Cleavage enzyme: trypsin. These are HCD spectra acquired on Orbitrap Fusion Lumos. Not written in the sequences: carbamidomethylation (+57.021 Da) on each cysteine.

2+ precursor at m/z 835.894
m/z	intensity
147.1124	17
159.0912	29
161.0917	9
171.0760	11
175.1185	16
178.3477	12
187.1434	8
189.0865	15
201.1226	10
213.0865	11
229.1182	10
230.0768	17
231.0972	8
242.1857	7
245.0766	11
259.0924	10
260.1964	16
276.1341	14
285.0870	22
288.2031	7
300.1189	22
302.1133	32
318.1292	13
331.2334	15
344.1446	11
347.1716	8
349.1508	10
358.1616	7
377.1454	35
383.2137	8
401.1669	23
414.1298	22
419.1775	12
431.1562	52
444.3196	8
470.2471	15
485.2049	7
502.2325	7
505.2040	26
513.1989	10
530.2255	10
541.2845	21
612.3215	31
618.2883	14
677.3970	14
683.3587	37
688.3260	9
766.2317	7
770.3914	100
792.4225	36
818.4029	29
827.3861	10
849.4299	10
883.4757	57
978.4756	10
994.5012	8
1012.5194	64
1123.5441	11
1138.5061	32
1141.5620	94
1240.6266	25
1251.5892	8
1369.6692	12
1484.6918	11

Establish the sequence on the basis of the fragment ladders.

For the precursor at m/z 835.894 in charge state 2+, the neutral mass is 1669.773 Da.

y-ion series, C-terminus onward, starting at 19.018 (water plus a proton):
y1 175.1185: +156.1007 = R
y3 383.2137: +208.0952 = a mass that would fit A + H
y4 470.2471: +87.0334 = S
y5 541.2845: +71.0374 = A
y6 612.3215: +71.0370 = A
y7 683.3587: +71.0372 = A
y8 770.3914: +87.0327 = S
y9 883.4757: +113.0843 = L/I
y10 1012.5194: +129.0437 = E
y11 1141.5620: +129.0426 = E
y12 1240.6266: +99.0646 = V
y13 1369.6692: +129.0426 = E
y14 1484.6918: +115.0226 = D
MH+ - last y ion: 186.09 = W

b ions read from the N-terminal end; the starting point is a proton (1.007):
b2 302.1133: +301.1060 = a mass that would fit D + W
b3 431.1562: +129.0429 = E
b4 530.2255: +99.0693 = V

That gives WDEVEELSAAAS{208.0952}R; these steps do not settle the rest. Read L as L or I.

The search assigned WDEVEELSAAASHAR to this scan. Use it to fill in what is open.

208.0952 = HA (calculated 208.096)
The whole peptide comes to 1669.770 Da, against 1669.773 measured.

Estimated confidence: 99%
Marked peaks:
159.0912  immonium W
175.1185  y1
201.1226  int LS
229.1182  int EV
231.0972  int EE-CO
245.0766  int DE
259.0924  int EE
302.1133  b2
344.1446  int DEV
358.1616  int EVE
383.2137  y3
431.1562  b3
470.2471  y4
502.2325  a4
530.2255  b4
541.2845  y5
612.3215  y6
683.3587  y7
770.3914  y8
827.3861  precursor-NH3^2
883.4757  y9
994.5012  y10-H2O
1012.5194  y10
1123.5441  y11-H2O
1141.5620  y11
1240.6266  y12
1369.6692  y13
1484.6918  y14